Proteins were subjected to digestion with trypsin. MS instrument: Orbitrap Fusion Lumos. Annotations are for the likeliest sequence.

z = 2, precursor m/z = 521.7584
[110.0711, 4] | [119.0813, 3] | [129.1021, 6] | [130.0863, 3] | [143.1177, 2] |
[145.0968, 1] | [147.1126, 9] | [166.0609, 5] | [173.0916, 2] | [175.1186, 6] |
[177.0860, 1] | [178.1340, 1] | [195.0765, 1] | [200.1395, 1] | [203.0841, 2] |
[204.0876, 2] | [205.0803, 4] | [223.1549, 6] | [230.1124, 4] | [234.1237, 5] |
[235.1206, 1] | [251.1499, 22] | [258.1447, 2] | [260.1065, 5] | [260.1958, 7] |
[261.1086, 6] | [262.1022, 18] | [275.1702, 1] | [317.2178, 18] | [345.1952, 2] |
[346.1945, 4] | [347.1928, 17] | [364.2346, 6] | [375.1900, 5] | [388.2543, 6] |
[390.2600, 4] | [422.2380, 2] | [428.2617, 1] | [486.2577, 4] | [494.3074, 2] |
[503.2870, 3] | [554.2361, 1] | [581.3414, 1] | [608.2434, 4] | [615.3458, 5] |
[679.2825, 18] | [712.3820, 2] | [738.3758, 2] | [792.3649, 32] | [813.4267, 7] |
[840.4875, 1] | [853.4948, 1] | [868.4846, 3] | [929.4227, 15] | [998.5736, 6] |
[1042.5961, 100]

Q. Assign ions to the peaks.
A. [(110.0711, "immonium H"), (175.1186, "y1"), (223.1549, "a2"), (251.1499, "b2"), (364.2346, "b3"), (608.2434, "y5"), (679.2825, "y6"), (792.3649, "y7"), (929.4227, "y8")]

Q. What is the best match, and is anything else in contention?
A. {"LHLAC(+57.02)GSER": 0.99}

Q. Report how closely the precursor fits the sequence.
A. Expected m/z 521.7586; deviation -0.3 ppm.

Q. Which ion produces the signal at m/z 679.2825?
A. m/z 679.2825 is y6: the last 6 residues (ACGSER), charge 1+.

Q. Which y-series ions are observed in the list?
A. y1, y5, y6, y7 and y8.

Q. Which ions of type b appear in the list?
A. b2 and b3.